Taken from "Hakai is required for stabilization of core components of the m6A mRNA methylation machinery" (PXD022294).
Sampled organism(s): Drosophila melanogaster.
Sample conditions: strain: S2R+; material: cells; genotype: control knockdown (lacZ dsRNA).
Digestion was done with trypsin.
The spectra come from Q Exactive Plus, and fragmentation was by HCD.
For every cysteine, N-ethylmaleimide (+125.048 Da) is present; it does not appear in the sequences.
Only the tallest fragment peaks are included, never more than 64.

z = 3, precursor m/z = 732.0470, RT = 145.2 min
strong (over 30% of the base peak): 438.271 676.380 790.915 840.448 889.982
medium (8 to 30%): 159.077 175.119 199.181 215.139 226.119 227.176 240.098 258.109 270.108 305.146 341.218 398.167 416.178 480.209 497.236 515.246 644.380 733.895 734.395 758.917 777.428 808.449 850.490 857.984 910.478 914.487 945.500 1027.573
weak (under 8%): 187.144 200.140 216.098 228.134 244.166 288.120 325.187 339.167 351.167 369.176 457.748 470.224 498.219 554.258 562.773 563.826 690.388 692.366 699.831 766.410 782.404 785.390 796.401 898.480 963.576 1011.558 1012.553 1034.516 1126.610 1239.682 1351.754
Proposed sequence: GTEQVVNDPQVLHSVM[Oxidation]VGLR
Estimated probability: 0.99
PTMs: oxidation on M16
Monoisotopic mass: 2193.1212 Da
Bonds covered: 12 of 19
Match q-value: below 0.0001
Residues whose order the peaks leave open: G1-T2, P9-Q10, S14-L19
Annotated peaks: 676.380 -> y12++, 840.448 -> y15++, 438.271 -> internal-PQVL, 790.915 -> y14++, 889.982 -> y16++, 914.487 -> y8, 808.449 -> y15-CH4SO++, 644.380 -> y12-CH4SO++, 240.098 -> internal-EQ-H2O, 1027.573 -> y9, 258.109 -> internal-EQ, 270.108 -> b3-H2O, 226.119 -> internal-PQ, 341.218 -> internal-QVL, 398.167 -> b4-H2O, 777.428 -> y7, 857.984 -> y16-CH4SO++, 416.178 -> b4, 497.236 -> b5-H2O, 734.395 -> y13++ M+1, 515.246 -> b5, 159.077 -> b2, 733.895 -> y13++, 850.490 -> y8-CH4SO, 175.119 -> y1, 945.500 -> y17-NH3++, 758.917 -> y14-CH4SO++, 1351.754 -> y12, 200.140 -> internal-QV-CO, 498.219 -> b5-NH3, 228.134 -> internal-QV, 963.576 -> y9-CH4SO, 325.187 -> internal-PQV, 457.748 -> y8++, 782.404 -> y14-NH3++, 288.120 -> b3, 563.826 -> y10++